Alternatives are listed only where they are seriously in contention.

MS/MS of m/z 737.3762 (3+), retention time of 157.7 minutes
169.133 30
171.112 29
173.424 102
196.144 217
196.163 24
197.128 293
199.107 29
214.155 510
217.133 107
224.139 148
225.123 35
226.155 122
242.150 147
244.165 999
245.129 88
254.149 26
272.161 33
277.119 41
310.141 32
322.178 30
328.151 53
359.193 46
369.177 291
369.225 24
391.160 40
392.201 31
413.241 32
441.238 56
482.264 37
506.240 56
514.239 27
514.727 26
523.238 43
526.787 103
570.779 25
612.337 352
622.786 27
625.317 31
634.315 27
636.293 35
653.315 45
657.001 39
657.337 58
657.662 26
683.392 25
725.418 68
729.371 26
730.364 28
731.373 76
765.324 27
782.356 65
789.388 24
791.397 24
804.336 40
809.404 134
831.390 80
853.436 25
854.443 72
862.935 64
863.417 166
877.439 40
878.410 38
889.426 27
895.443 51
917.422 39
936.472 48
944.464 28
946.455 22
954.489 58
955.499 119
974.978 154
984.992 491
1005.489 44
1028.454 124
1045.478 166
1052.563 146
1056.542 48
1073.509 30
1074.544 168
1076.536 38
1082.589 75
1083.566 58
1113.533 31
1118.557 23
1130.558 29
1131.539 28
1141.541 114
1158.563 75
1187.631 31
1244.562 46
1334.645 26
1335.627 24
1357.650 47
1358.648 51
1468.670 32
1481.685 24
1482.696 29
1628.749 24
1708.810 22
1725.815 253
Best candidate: QLPFFNFEIPTELPGVDPK with a sodium ion in place of a proton (+21.982 Da) (unlocalised)
Assignment confidence: very likely, 90%
Lower-ranked matches: none
Protein: Phosphoenolpyruvate carboxykinase (ATP) (pckA, C0D045) | Species: [Clostridium] asparagiforme
Annotation: PT-28 internal 171.112, PT internal 199.107, a2 214.155, PF-28 internal 217.133, b2-18 224.139, b2-17 225.123, y2-18 226.155, b2 242.150, y2 244.165, PF internal 245.129, PGV internal 254.149, PTE-18 internal 310.141, b3-17 322.178, PTE internal 328.151, y3 359.193, PGVD internal 369.177, y4-17 441.238, PFFN internal 506.240, y10^2 526.787, y6 612.337, y17^3 657.001, y17^3 M+1 657.337, y7 725.418, b6-18 729.371, b6-17 730.364, precursor-18^3 731.373, y14^2 789.388, PFFNFE(+21.98) internal 804.336, y15^2 862.935, b7-17 877.439, y16^2 936.472, y9 955.499, y17^2 984.992, b8-17 1028.454, b8 1045.478, y10 1052.563, b9-17 1141.541, b9 1158.563, b12-17 1468.670

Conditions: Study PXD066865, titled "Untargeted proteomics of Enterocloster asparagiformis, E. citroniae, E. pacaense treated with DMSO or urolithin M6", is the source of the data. Recorded for this sample: material: cell lysate; treatment: vehicle (DMSO); time: 4 h. The protease used was trypsin. Instrument used: Orbitrap Fusion.